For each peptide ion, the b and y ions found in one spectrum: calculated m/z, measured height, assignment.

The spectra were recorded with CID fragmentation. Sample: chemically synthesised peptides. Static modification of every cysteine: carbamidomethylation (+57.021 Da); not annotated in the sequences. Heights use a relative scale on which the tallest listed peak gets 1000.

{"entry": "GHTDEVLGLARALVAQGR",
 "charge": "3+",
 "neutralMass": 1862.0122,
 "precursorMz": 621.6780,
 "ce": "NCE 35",
 "m_z": [175.1190,195.0876,206.0848,216.1217,232.1404,270.6061,296.1353,320.1403,322.1979,360.1990,405.1931,411.1623,431.2361,435.7670,461.7351,471.2856,497.2536,527.8276,530.3045,540.2049,556.3384,575.3042,612.8804,639.2733,643.3886,662.4146,667.3647,714.4257,716.8990,726.9359,752.3574,752.4175,784.4493,809.3788,834.9732,844.9576,903.5027,922.4629,941.5639,993.5000,1054.6479,1111.6694,1149.6011,1220.6382,1333.7223],
 "i": [1,125,4,1,2,1,29,1,1,7,1,13,21,10,1,26,2,14,33,14,131,13,58,15,12,60,14,21,18,162,29,29,831,8,1000,3,1,5,1,3,1,1,1,1,1],
 "annotation": ["y1","b2","b4++","y4++","y2","b5++","b3","b6++","y6++","y3","b8++","b4","y4","y8++","b9++","y9++","b10++","y10++","y5","b5","y11++","b11++","y12++","b6","y6","y13++","b13++","y7","b14++","y14++","b7","b15++","y15++","b8","y16++","b17++","y17++","b9","y9","b10","y10","y11","b11","b12","b13"]}

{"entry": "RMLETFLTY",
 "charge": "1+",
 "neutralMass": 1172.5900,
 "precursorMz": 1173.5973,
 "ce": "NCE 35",
 "m_z": [396.2129,401.2329,530.2755,543.2813,631.3232,644.3290,773.3716,778.3916,886.4557,891.4757,992.5234,1017.4962],
 "i": [6,121,820,10,147,12,13,273,14,452,1000,9],
 "annotation": ["y3","b3","b4","y4","b5","y5","y6","b6","y7","b7","b8","y8"]}

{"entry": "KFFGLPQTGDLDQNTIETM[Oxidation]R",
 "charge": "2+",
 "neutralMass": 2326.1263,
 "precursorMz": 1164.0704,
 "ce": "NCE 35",
 "m_z": [423.2020,423.2391,480.2605,546.2797,552.2446,593.3446,618.7981,660.3351,665.3287,676.3115,690.3973,724.3644,755.3461,766.3763,781.3859,818.4559,819.3754,867.9018,880.4193,888.4518,919.5036,924.4438,952.9545,952.9731,976.5251,1003.4969,1008.4778,1026.4888,1091.5520,1100.0229,1123.5048,1204.6361,1236.5889,1319.6631,1351.6158,1408.6373,1447.7216,1509.6849,1561.7645,1637.7435,1662.8123,1734.7963,1775.8962,1847.8804,1904.9019,1904.9388],
 "i": [113,113,14,3,109,628,8,4,51,8,29,4,6,53,7,99,44,334,78,11,96,49,25,25,49,8,594,129,555,76,667,72,410,666,58,164,67,158,46,21,30,1000,85,22,130,130],
 "annotation": ["y3","b3","b4","b10++","y4","b5","y10++","b12++","y5","y11++","b6","b13++","y13++","y6","b14++","b7","y14++","y15++","y7","b16++","b8","y16++","y17++","b17++","b9","b18++","y8","y18++","b10","y19++","y9","b11","y10","b12","y11","y12","b13","y13","b14","y14","b15","y15","b16","y16","y17","b17"]}

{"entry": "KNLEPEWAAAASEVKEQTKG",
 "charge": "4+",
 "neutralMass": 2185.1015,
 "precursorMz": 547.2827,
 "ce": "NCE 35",
 "m_z": [204.1343,217.1239,243.1396,243.1452,281.6452,291.6659,305.1819,335.8452,345.6927,356.1872,356.2292,359.5243,383.2033,395.2269,406.8823,430.5614,433.2405,449.2269,459.7482,484.7455,485.2718,503.2642,520.2640,535.6020,538.7828,542.2825,555.7825,562.2831,567.9529,574.3013,582.3246,585.2967,591.3011,609.8199,610.9671,634.8171,645.3384,661.6655,686.6761,690.3781,699.3384,704.3638,711.3672,738.3781,748.8726,789.4465,802.8994,812.9201,851.4258,877.4414,897.4465,918.4891,941.4707,968.4836,972.4891,1005.5211,1029.5105,1039.5208,1076.5582,1110.5579,1181.5950,1218.6324],
 "i": [5,7,10,10,4,8,9,11,11,96,96,13,13,52,93,150,22,160,36,291,425,213,187,123,358,2,87,43,153,292,26,14,115,1000,227,30,656,44,50,35,50,90,276,424,22,9,13,5,20,13,59,4,2,23,1,5,1,5,1,1,1,1],
 "annotation": ["y2","y4++","b4++","b2","y5++","b5++","y3","y9+++","y6++","b6++","b3","y10+++","y11+++","y7++","y12+++","y13+++","y4","b7++","y8++","b8++","b4","y9++","b9++","y15+++","y10++","b15+++","b10++","y5","y16+++","y11++","b5","b16+++","b11++","y12++","y17+++","b12++","y13++","b18+++","y19+++","y6","b13++","b19+++","b6","y14++","b14++","y7","y15++","b15++","y16++","b16++","b7","y8","b17++","b8","y18++","y9","y19++","b9","y10","b10","b11","y12"]}

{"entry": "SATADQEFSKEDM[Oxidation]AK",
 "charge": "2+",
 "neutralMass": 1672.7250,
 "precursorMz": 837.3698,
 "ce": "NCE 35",
 "m_z": [260.1241,331.1612,365.1853,446.1881,480.2122,486.2288,533.2460,550.7501,574.2467,609.2549,614.7794,655.2808,672.2928,703.2893,707.8114,728.7985,737.3498,758.3352,764.3170,793.8538,824.3818,850.3577,937.3898,971.4503,1065.4847,1100.4928,1194.5273,1228.5514,1309.5543,1343.5784,1414.6155,1456.5897,1515.6632,1527.6268],
 "i": [19,28,281,121,312,36,5,25,243,425,435,64,217,234,610,63,379,963,43,223,717,69,82,1000,145,560,376,643,731,368,115,108,28,112],
 "annotation": ["b3","b4","y3","b5","y4","y8++","b10++","y9++","b6","y5","y10++","b12++","y11++","b7","y12++","b13++","y6","y13++","b14++","y14++","y7","b8","b9","y8","b10","y9","b11","y10","b12","y11","y12","b13","y13","b14"]}

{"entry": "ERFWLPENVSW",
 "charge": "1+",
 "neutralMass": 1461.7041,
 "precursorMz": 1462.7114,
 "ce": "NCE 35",
 "m_z": [433.2194,619.2987,634.2831,731.3359,732.3828,829.4355,844.4199,958.4781,1030.4993,1072.5210,1171.5895,1177.5676,1258.6215,1333.6688],
 "i": [16,59,11,181,159,77,35,579,11,98,71,9,398,1000],
 "annotation": ["b3","b4","y5","y6","b5","b6","y7","b7","y8","b8","b9","y9","b10","y10"]}

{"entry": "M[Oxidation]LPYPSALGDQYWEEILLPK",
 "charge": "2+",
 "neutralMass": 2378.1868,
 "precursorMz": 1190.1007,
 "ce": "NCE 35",
 "m_z": [357.2496,358.1795,470.3337,521.2429,583.4178,618.2956,705.3276,712.4603,717.3692,776.3647,802.4219,837.9405,841.5029,889.4488,929.9829,946.4703,1011.5146,1027.5823,1060.0410,1116.5830,1318.7042,1352.6191,1433.7311,1490.7526,1538.6985,1603.8367,1667.7410,1674.8738,1761.9058,1796.7836,1858.9585,1909.8677],
 "i": [10,5,16,59,8,4,10,20,4,33,9,4,18,54,333,15,10,26,1000,30,48,14,36,137,12,82,6,29,8,10,203,15],
 "annotation": ["y3","b3","y4","b4","y5","b5","b6","y6","y11++","b7","y13++","y14++","y7","b8","y16++","b9","y17++","y8","y18++","y19++","y10","b12","y11","y12","b13","y13","b14","y14","y15","b15","y16","b16"]}

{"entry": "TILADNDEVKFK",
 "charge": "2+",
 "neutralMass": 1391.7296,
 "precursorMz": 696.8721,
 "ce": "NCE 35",
 "m_z": [215.1390,294.1812,328.2231,383.2107,399.2602,422.2762,440.2322,497.7456,514.2871,521.3446,533.2642,550.2852,589.8062,628.3301,646.3483,650.3872,743.3570,765.4141,872.3996,879.4570,971.4680,994.4840,1065.5211,1099.5630,1178.6052,1246.6313,1291.6892],
 "i": [70,68,72,5,36,64,18,35,44,63,102,3,1000,12,43,88,34,44,23,220,32,274,374,23,336,62,1],
 "annotation": ["b2","y2","b3","y6++","b4","y3","y7++","y8++","b5","y4","y9++","b10++","y10++","b6","y11++","y5","b7","y6","b8","y7","b9","y8","y9","b10","y10","b11","y11"]}

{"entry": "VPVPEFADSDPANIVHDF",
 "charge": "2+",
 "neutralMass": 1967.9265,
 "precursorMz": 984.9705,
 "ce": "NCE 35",
 "m_z": [281.1132,296.1969,393.2496,418.1721,514.2458,517.2405,522.2922,615.2753,630.3246,669.3607,724.3281,740.3978,744.3675,788.8494,815.4046,837.3757,844.9175,855.4247,886.9099,902.4310,912.4574,935.4363,942.4567,1027.4844,1057.4836,1114.5164,1154.5364,1225.5735,1229.5433,1300.5804,1339.6165,1447.6488,1452.7006,1551.7689,1576.6914,1673.7441,1688.8279,1772.8126,1869.8654],
 "i": [4,20,4,209,8,103,19,12,51,41,25,40,86,11,22,956,265,202,149,420,1000,117,38,79,694,273,4,34,122,123,35,104,120,165,16,333,1,29,1],
 "annotation": ["y2","b3","b4","y3","y9++","y4","b5","y11++","y5","b6","y13++","b7","y6","y14++","y7","y15++","b16++","b8","y16++","b17++","y8","y17++","b9","y9","b10","y10","b11","b12","y11","y12","b13","y13","b14","b15","y14","y15","b16","y16","y17"]}

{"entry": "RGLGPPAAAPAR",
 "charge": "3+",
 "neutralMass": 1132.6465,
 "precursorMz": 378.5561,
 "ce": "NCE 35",
 "m_z": [164.1106,172.1080,175.1190,192.6213,207.6266,214.1299,241.1477,243.1452,246.1561,289.6741,325.1927,327.1901,327.2139,343.2088,360.7112,384.2354,396.2298,404.2272,414.2459,444.7561,460.7693,480.2747,481.2881,485.2831,489.2800,556.3202,578.3409,649.3780,653.3729,720.4152,791.4523],
 "i": [1,179,13,3,81,3,323,151,33,659,769,160,160,975,1000,275,763,13,476,11,3,7,163,654,11,209,1,261,178,133,25],
 "annotation": ["b3++","y3++","y1","b4++","y4++","b2","b5++","y5++","y2","b6++","b7++","y7++","b3","y3","b8++","b4","b9++","y9++","y4","b10++","y10++","b11++","b5","y5","y11++","y6","b6","b7","y7","b8","b9"]}

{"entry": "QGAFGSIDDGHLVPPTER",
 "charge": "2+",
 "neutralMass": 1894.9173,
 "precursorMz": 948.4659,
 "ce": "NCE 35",
 "m_z": [304.1616,404.1928,405.2092,461.2143,502.2620,503.2774,543.2360,548.2463,599.3148,618.3044,649.3122,661.3304,674.8464,697.8386,698.3832,718.3624,746.3650,776.3574,811.4672,820.4073,861.4101,884.4366,891.3843,1005.5476,1085.4647,1120.5746,1198.5487,1235.6014,1297.6172,1348.6855,1394.6699,1435.7175,1491.7227,1492.7390,1592.7704,1710.8446,1721.8130,1767.8661],
 "i": [2,17,19,8,23,23,20,4,1000,15,19,48,11,7,77,26,33,65,54,31,40,238,53,106,20,87,38,33,333,15,18,16,8,33,5,4,14,1],
 "annotation": ["y2","b4","y3","b5","y4","y9++","b11++","b6","y5","y11++","b13++","b7","y12++","b14++","y6","y13++","b15++","b8","y7","y15++","b17++","y17++","b9","y9","b11","y10","b12","y11","b13","y12","b14","y13","b15","y14","b16","y16","b17","y17"]}

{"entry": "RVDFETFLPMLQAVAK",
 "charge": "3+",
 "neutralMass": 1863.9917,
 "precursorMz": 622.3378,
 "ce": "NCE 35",
 "m_z": [186.1055,218.1499,256.1768,258.6606,315.2027,317.2183,324.1610,371.2037,374.6848,388.2554,429.2493,448.2191,485.7914,504.7611,516.3140,553.2875,559.3256,629.3981,647.3148,674.3707,675.3497,739.3790,748.3624,760.4386,774.8976,805.4183,824.4318,857.4913,859.9504,895.4308,970.5754,1008.5149,1117.6438,1218.6915,1236.6082],
 "i": [7,31,2,3,5,24,10,30,12,39,839,248,114,422,112,53,55,35,34,4,35,48,91,69,34,10,185,1000,155,406,50,318,3,3,3],
 "annotation": ["b3++","y2","b2","y5++","y6++","y3","b5++","b3","b6++","y4","y8++","b7++","y9++","b8++","y5","b9++","y10++","y6","b5","y12++","b11++","b12++","b6","y7","b13++","y14++","b14++","y8","b15++","b7","y9","b8","y10","y11","b10"]}